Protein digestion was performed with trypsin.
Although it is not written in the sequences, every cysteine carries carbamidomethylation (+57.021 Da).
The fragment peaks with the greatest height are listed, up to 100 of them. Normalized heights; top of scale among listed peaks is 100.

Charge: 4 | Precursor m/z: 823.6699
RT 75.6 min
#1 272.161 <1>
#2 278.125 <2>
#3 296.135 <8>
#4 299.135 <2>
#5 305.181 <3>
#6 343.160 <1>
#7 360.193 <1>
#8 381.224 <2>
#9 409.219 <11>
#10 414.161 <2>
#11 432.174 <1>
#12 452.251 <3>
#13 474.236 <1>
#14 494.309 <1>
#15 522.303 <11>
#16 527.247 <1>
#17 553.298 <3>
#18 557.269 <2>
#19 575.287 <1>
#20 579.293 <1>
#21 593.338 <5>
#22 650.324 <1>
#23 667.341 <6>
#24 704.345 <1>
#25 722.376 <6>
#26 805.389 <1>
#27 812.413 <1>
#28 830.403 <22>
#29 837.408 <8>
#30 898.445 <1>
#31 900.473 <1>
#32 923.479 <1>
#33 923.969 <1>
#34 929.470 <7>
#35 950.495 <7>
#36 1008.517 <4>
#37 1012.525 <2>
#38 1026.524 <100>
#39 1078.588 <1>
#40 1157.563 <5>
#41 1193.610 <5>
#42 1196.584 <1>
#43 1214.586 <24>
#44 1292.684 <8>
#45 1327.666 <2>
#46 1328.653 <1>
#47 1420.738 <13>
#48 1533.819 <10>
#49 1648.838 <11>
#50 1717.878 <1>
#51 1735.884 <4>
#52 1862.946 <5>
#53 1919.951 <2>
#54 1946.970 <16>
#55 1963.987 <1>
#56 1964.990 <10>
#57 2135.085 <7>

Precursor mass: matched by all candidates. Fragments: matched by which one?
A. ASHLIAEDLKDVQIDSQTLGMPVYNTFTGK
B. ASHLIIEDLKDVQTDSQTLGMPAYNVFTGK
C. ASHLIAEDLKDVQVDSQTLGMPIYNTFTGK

Option: A; peptide: ASHLIAEDLKDVQIDSQTLGMPVYNTFTGK.

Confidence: 0.99
Marked peaks:
* 272.161 = int. TLG
* 278.125 = b3-H2O
* 296.135 = b3
* 305.181 = y3
* 343.160 = int. DVQ
* 360.193 = int. PVY
* 381.224 = a4
* 409.219 = b4
* 432.174 = int. DSQT
* 452.251 = y4
* 474.236 = int. PVYN
* 494.309 = a5
* 522.303 = b5
* 553.298 = y5
* 593.338 = b6
* 667.341 = y6
* 722.376 = b7
* 830.403 = y7
* 837.408 = b8
* 923.969 = b17-NH3²⁺
* 929.470 = y8
* 950.495 = b9
* 1008.517 = y9-H2O
* 1026.524 = y9
* 1078.588 = b10
* 1157.563 = y10
* 1193.610 = b11
* 1196.584 = y11-H2O
* 1214.586 = y11
* 1292.684 = b12
* 1327.666 = y12
* 1420.738 = b13
* 1533.819 = b14
* 1648.838 = b15
* 1717.878 = b16-H2O
* 1735.884 = b16
* 1946.970 = b18-H2O
* 1964.990 = b18
* 2135.085 = b20